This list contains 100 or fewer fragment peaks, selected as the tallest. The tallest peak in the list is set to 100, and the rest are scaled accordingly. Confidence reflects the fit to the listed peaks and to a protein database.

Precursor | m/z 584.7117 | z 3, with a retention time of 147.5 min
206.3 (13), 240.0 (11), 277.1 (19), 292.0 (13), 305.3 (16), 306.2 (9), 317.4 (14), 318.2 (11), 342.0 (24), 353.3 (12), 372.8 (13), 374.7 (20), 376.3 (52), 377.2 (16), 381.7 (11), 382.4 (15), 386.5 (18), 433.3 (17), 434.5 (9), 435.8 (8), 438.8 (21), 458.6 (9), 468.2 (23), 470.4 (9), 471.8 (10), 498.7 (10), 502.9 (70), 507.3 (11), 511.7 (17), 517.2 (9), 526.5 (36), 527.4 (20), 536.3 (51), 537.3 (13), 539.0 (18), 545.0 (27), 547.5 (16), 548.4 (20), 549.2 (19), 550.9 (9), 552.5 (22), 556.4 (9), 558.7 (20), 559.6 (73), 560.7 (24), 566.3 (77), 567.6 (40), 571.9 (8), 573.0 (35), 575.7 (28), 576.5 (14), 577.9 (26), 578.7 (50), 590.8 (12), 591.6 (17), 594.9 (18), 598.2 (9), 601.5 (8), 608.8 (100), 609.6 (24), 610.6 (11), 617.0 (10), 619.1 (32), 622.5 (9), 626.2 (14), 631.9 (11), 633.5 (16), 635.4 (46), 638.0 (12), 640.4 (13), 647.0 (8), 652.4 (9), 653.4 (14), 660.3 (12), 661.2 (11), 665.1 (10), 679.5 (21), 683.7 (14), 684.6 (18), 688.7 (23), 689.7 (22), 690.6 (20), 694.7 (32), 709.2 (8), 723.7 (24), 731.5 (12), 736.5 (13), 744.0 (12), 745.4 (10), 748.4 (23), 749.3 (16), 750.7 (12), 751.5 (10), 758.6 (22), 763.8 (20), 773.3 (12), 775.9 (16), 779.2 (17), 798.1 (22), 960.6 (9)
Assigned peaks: y1 376.3, y1 13C 377.2, b5^2 382.4, y5^2 or b6^2 438.8, b7^2 502.9, y2 536.3, y2 13C 537.3, b8^2 559.6, precursor-H2O^3 578.7, b9^2 608.8, y3 635.4, y4 748.4
Candidate sequences:
#1 (tmt)-LLPPLLQIVC(cam)K(tmt)	90%
Elemental formula: C77[13C]8H148N16[15N]2O18S
Calculated mass: 1751.1149 Da
Bond coverage: 5 of 10
Protein: Importin-4 (IPO4, Q8TEX9)
Residues: 391-401
Order taken from the database: L1-L5, L6-Q7

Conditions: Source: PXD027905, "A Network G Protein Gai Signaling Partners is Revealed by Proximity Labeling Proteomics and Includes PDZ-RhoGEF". Biological source: Homo sapiens. Enzyme: trypsin. How were the spectra acquired? On Orbitrap Fusion, using CID. Fragments were measured at unit resolution, so match them within 0.5 m/z.